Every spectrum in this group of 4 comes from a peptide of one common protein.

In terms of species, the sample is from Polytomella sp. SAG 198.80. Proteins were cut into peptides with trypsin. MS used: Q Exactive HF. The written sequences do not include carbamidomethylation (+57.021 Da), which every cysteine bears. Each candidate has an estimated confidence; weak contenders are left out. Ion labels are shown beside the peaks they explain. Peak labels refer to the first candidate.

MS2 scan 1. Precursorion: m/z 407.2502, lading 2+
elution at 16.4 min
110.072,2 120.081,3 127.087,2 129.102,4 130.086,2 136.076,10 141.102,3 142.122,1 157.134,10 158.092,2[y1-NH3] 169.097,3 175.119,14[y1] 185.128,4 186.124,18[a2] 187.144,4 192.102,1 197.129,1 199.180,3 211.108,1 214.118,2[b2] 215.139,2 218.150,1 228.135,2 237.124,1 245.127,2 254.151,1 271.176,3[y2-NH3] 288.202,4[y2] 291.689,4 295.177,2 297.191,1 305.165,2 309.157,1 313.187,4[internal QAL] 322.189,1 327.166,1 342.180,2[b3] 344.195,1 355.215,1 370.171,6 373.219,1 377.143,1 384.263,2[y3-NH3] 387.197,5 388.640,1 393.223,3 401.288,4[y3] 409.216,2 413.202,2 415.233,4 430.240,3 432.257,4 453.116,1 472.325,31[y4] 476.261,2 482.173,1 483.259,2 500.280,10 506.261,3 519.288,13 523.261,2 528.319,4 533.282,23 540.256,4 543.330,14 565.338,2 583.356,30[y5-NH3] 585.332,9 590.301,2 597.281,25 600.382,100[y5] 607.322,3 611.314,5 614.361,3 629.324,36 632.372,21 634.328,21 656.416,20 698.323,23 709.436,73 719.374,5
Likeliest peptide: NVQALIR, probability 95%

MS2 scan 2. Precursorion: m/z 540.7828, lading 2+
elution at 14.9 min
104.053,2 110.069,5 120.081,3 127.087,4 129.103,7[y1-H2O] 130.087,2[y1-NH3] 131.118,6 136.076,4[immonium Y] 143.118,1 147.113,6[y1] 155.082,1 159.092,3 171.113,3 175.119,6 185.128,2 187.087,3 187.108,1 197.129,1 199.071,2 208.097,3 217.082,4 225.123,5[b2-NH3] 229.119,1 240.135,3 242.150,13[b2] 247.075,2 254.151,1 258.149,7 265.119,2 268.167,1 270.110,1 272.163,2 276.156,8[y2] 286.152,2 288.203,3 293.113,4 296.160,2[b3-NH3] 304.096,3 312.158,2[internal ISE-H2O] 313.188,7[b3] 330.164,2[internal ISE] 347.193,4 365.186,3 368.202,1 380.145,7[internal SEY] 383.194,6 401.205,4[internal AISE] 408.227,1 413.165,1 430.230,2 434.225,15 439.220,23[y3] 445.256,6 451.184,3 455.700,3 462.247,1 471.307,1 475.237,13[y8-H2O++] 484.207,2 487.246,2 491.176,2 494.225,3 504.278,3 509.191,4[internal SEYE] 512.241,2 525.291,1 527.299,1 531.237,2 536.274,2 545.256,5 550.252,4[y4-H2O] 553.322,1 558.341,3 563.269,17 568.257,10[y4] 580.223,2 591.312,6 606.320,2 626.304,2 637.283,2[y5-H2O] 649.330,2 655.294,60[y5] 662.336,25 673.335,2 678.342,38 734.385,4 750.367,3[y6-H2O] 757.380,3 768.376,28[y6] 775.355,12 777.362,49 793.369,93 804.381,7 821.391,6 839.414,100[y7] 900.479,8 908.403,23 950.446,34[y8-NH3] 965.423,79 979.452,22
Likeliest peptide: LQAISEYEK, probability 99%

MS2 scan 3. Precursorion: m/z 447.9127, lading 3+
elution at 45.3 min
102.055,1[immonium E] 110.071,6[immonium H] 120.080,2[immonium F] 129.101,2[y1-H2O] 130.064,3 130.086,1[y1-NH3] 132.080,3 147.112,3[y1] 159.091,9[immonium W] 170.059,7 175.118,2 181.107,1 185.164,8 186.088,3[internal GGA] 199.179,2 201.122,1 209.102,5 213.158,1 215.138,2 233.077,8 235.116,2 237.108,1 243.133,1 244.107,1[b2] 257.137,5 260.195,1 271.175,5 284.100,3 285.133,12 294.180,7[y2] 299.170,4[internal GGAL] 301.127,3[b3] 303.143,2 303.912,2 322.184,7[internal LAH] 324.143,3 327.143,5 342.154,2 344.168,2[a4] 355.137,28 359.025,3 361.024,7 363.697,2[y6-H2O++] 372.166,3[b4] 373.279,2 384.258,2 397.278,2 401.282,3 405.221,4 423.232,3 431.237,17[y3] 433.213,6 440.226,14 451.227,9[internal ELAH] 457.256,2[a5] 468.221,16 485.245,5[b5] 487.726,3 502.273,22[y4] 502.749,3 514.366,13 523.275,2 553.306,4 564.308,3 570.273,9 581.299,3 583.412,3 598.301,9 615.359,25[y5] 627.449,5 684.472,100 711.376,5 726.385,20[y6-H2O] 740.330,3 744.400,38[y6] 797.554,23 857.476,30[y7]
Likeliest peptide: WGGALLELAHFK, probability 99%
Likely interfering peptide: VLGLIILR [z=2] - y1 175.118, b2 213.158, y3 401.282, y4 514.366, y5 627.449, y6 684.472, y7 797.554

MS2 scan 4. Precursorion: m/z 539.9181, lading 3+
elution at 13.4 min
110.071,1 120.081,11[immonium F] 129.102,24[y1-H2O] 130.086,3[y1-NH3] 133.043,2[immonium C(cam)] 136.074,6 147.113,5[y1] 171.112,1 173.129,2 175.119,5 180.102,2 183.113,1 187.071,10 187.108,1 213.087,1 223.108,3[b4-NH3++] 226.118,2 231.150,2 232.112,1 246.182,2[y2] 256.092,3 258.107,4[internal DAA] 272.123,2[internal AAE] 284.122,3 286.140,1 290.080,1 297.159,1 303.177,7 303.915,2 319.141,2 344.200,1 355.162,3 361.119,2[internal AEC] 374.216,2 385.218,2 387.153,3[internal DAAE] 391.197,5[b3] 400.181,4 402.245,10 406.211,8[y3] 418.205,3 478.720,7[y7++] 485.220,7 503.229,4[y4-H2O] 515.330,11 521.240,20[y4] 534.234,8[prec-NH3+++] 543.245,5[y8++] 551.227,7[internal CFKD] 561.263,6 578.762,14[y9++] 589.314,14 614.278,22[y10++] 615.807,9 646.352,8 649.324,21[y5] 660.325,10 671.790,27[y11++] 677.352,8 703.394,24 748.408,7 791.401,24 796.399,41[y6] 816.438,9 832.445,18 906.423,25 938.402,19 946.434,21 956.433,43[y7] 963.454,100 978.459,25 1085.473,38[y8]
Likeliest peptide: FKDAAECFKDCVK, probability 99%

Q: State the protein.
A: Mitochondrial import receptor subunit TOM20 (PPAR00522_LOCUS22464, A0A7S0VMK6, Polytomella parva).

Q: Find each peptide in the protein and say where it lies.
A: LQAISEYEK (17-25), NVQALIR (29-35), WGGALLELAHFK (36-47), FKDAAECFKDCVK (101-113).

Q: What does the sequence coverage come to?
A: Together they cover 41 out of 191 residues (21%).